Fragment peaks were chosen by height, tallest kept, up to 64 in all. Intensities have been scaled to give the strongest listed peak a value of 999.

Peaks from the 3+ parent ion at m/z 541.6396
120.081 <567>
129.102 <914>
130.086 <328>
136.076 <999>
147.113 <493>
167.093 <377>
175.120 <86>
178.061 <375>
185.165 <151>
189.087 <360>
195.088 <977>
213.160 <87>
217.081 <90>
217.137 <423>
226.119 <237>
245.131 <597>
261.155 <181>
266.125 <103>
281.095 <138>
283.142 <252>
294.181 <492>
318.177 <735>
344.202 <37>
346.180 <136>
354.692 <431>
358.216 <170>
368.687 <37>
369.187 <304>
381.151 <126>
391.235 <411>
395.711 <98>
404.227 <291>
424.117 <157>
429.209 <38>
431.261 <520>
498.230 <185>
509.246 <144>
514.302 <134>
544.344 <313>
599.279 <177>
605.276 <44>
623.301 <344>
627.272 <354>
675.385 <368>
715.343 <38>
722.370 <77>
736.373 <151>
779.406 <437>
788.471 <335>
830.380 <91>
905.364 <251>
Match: GHADKNIVIMLIGNK
Confidence: very strong
Formula: C71H123N21O20S
Theoretical neutral mass: 1621.8974 Da
Error: -0.3 ppm
Share of listed intensity explained: 42%
Bond coverage: 12 of 14
Residues the ladder does not order: G1-H2, N6-I7
Peak annotations: b2 = 195.088, y1-H2O = 129.102, y3 = 318.177, y4 = 431.261, y1 = 147.113, a2 = 167.093, y6 = 675.385, y7 = 788.471, y1-NH3 = 130.086, y5 = 544.344, y2 = 261.155, IML internal = 358.216, b7 = 736.373, b5 = 509.246, b4 = 381.151, b3 = 266.125, b6-H2O = 605.276, ADKN internal = 429.209, b7++ = 368.687, VIM internal = 344.202

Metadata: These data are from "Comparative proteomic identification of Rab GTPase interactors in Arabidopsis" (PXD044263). Source species: Arabidopsis thaliana. Sample details: strain: Col-0; material: roots; treatment: naphthyl acetic acid; dose: 5 µM; time: 3 days after treatment (17 days growth); medium: 0.3x Murashige and Skoog, 1% sucrose, liquid; extract: anti-GFP co-immunoprecipitation of crosslinked microsomes. The sample was digested using trypsin. Spectra from Q Exactive.